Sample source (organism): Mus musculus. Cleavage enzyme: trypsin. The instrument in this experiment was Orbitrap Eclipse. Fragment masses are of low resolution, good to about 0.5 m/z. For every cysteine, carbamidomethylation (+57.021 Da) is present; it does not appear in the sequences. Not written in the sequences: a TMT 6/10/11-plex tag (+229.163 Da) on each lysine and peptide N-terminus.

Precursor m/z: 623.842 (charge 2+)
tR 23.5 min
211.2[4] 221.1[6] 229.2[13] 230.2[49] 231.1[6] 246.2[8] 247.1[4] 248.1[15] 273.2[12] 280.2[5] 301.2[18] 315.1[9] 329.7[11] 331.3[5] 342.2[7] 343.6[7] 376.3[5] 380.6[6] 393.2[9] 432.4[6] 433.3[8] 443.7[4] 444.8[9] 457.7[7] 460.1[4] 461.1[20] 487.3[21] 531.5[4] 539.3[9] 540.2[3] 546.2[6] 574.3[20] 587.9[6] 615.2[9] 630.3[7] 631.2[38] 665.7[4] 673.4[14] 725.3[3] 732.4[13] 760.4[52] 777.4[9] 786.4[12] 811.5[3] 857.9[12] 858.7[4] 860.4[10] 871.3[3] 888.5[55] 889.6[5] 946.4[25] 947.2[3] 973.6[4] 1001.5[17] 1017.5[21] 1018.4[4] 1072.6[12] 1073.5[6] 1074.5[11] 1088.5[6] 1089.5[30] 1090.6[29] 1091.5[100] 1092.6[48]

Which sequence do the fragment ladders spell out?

A neutral mass of 1245.669 Da follows from the precursor at m/z 623.842 with charge 2+.

Reading from the C-terminal end, the y series starts at water plus a proton (19.018):
y2 246.2: +227.2 = a gap that may be A + R, or L/I + N, or Q + V (this step gives no order)
y4 487.3: +241.1 = a gap that may be L/I + Q (this step gives no order)
y? 673.4: +186.1 = a gap that may be W, or A + D, or E + G, or S + V (this step gives no order)
y? 786.4: +113.0 = L/I
y? 946.4: +160.0 = C(+57.02)
Difference between MH+ and the last y ion: 300.3 = A with the terminal +229.16

b-ion ladder, read starting at the N-terminus, from a single proton (1.007):
b1 301.2: +300.2 = A with the terminal +229.16
b2 461.1: +159.9 = C(+57.02)
b3 574.3: +113.2 = L/I
b4 631.2: +56.9 = G
b5 760.4: +129.2 = E
b6 888.5: +128.1 = Q
b7 1001.5: +113.0 = L/I
b8 1072.6: +71.1 = A
Last b ion to whole peptide (MH+, less water): 156.1 = R

So the match is ACLGEQLAR, and its mass works out to 1245.670 Da. Telling L from I takes more than these masses.

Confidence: 99%
Marked peaks:
* 229.2 = y2-NH3
* 246.2 = y2
* 273.2 = a1
* 301.2 = b1
* 342.2 = y3-NH3
* 433.3 = a2
* 461.1 = b2
* 487.3 = y4
* 574.3 = b3
* 631.2 = b4
* 673.4 = y6
* 732.4 = a5
* 760.4 = b5
* 786.4 = y7
* 860.4 = a6
* 888.5 = b6
* 889.6 = b6 13C
* 946.4 = y8
* 973.6 = a7
* 1001.5 = b7
* 1072.6 = b8
* 1073.5 = b8 13C